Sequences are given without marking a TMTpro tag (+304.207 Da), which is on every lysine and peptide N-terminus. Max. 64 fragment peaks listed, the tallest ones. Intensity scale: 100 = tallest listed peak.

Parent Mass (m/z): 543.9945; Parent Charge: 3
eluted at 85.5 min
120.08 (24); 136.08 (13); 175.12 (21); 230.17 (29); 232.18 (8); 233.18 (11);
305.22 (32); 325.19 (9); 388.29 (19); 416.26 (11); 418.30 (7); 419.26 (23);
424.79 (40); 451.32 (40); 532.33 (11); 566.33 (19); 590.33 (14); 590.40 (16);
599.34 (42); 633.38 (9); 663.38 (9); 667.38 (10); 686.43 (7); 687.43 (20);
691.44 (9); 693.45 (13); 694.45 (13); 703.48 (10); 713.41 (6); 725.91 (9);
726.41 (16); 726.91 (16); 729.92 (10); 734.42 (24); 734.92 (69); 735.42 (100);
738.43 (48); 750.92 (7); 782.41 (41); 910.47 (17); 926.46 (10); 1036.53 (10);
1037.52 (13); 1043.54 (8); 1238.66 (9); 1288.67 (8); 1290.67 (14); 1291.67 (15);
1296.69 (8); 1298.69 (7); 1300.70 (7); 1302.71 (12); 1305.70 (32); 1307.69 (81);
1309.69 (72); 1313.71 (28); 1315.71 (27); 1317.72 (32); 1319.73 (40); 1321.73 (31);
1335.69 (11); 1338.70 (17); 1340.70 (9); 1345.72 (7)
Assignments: 120.08 immonium F, 305.22 whole tag, 419.26 b1, 424.79 y4(2+), 451.32 y1, 566.33 b2, 590.33 b7(2+), 590.40 y2-NH3, 667.38 b3, 703.48 y3-NH3, 782.41 b4, 910.47 b5
Putative IDs:
1. NFTDQLRK | confident, 99%
Mods: only the fixed ones; Intensity explained: 21%; Organism: Mus musculus; Neutral mass: 1628.962 Da; Order not fixed by the main ion series: L6-R7

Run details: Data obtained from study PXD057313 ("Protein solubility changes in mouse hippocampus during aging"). In terms of species, the sample is from Mus musculus. Experimental condition: run type: fraction series; material: hippocampus; fraction: 7. Proteins were digested with trypsin. The fragmentation method was HCD, and the measurements were made on Orbitrap Exploris 480.